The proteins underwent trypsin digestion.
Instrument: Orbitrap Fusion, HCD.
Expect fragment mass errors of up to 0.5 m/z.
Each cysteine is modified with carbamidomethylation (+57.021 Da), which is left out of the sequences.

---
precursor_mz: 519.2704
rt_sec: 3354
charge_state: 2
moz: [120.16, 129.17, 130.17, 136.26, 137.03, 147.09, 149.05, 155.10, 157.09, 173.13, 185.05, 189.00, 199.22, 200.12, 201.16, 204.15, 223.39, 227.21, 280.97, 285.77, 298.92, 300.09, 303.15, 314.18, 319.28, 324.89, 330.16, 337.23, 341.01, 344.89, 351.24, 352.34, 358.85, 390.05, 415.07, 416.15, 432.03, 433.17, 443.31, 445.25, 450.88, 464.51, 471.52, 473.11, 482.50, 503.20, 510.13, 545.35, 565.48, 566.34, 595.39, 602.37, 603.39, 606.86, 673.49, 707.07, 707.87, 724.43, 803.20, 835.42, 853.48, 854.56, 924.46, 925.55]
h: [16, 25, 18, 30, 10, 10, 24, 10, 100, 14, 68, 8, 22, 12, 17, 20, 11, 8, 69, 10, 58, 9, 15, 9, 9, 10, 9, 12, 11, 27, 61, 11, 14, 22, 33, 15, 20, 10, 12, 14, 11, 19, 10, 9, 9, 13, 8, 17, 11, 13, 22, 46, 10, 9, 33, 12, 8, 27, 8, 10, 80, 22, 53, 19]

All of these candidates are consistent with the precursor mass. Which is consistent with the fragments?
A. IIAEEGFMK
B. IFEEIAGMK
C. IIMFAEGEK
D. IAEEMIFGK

D fits best. b and y ions with a match: 4 for A, 4 for B, 4 for C and 11 for D.

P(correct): 99%
Fragment ions: a2+ at 157.09, y7+ at 853.48, b2+ at 185.05, y3+ at 351.24, y8+ at 924.46, y6+ at 724.43, y1-H2O+ at 129.17, y7+ isotope at 854.56, y5+ at 595.39, y2+ at 204.15, y8+ isotope at 925.55, imm F at 120.16, b4+ at 443.31, y3+ isotope at 352.34, y1+ at 147.09, y7-H2O+ at 835.42, b3+ at 314.18